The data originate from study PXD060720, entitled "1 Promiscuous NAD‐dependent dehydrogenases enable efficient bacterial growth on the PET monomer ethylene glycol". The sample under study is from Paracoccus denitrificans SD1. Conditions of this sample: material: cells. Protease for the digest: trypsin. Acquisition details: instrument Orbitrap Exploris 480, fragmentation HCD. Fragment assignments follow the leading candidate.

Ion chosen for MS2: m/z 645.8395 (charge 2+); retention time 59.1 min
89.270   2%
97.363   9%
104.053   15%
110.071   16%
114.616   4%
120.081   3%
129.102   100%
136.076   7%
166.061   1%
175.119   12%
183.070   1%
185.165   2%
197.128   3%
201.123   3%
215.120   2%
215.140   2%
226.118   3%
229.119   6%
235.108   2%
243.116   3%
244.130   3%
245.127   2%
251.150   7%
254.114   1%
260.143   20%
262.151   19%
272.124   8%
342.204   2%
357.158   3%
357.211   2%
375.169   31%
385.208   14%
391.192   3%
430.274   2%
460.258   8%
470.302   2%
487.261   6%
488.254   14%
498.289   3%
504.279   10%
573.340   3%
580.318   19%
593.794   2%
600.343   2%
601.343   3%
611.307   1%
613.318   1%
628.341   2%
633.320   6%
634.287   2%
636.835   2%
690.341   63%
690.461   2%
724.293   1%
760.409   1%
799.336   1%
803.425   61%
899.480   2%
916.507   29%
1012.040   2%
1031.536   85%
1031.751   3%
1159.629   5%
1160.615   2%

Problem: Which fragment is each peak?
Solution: imm. M (104.053) | y1 (175.119) | internal DI-CO (201.123) | internal DI (229.119) | b2-NH3 (243.116) | internal KD (244.130) | y2-NH3 (245.127) | b2 (260.143) | y2 (262.151) | internal DIL (342.204) | b3-H2O (357.158) | internal KDI (357.211) | b3 (375.169) | y3 (391.192) | a4 (460.258) | b4 (488.254) | y4 (504.279) | a5 (573.340) | y10²⁺ (580.318) | b5 (601.343) | y5 (633.320) | p-H2O²⁺ (636.835) | y6 (690.341) | y7 (803.425) | y8-NH3 (899.480) | y8 (916.507) | y9 (1031.536) | y10 (1159.629)

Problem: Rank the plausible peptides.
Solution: MKDILGELESR, 99%

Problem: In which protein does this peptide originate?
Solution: Propionyl-CoA carboxylase beta chain (Pden_3688, A1B8B1), residues 1 to 11.

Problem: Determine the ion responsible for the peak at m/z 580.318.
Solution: The peak at m/z 580.318 comes from y10²⁺, that is, the last 10 residues (KDILGELESR), charge 2+.

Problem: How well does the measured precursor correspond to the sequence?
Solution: Theoretical m/z = 645.8397, thus error = -0.4 ppm.

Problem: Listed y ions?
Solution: y1, y2, y3, y4, y5, y6, y7, y8, y9 and y10.